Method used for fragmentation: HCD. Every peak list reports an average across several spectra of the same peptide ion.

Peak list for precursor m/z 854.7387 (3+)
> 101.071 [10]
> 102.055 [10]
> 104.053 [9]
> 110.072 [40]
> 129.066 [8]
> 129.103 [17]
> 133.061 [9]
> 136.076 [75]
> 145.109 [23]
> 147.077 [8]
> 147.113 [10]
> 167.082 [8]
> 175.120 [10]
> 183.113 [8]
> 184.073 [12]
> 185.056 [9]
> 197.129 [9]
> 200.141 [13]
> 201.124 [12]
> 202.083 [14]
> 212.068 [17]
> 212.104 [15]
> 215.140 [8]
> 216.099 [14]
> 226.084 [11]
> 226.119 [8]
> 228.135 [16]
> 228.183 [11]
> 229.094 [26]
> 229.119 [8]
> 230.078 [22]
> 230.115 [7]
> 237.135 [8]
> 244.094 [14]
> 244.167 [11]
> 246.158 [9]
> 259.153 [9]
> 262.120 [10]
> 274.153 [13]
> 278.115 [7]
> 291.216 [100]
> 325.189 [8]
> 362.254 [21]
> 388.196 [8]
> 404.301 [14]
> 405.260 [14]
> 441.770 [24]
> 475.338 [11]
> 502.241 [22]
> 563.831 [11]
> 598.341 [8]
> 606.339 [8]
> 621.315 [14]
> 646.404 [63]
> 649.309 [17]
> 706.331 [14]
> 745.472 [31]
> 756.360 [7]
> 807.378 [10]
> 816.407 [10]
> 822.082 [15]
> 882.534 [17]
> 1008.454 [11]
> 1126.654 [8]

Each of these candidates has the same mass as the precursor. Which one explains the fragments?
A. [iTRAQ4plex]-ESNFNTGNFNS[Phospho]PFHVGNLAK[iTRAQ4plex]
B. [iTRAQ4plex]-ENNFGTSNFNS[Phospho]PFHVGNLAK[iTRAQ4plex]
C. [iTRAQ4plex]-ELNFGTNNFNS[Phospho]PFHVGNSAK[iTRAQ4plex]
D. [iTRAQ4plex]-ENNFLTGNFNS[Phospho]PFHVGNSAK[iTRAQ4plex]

Chosen: B ([iTRAQ4plex]-ENNFGTSNFNS[Phospho]PFHVGNLAK[iTRAQ4plex]). In terms of matched b and y ions, the counts are 11 for A, 16 for B, 3 for C and 6 for D.

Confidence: firm
Assignments:
291.216  y1
362.254  y2
475.338  y3
646.404  y5
745.472  y6
882.534  y7
441.770  y7 2+
1126.654  y9
563.831  y9 2+
274.153  b1
388.196  b2
502.241  b3
649.309  b4
706.331  b5
807.378  b6
1008.454  b8
598.341  y10-H3PO4 2+
246.158  a1
621.315  a4
822.082  parent-H3PO4 3+
184.073  internal SN-H2O
200.141  internal NL-CO
202.083  internal SN
228.135  internal NL
229.094  internal NN
237.135  internal HV
262.120  internal NF
102.055  imm E
110.072  imm H
145.109  intact tag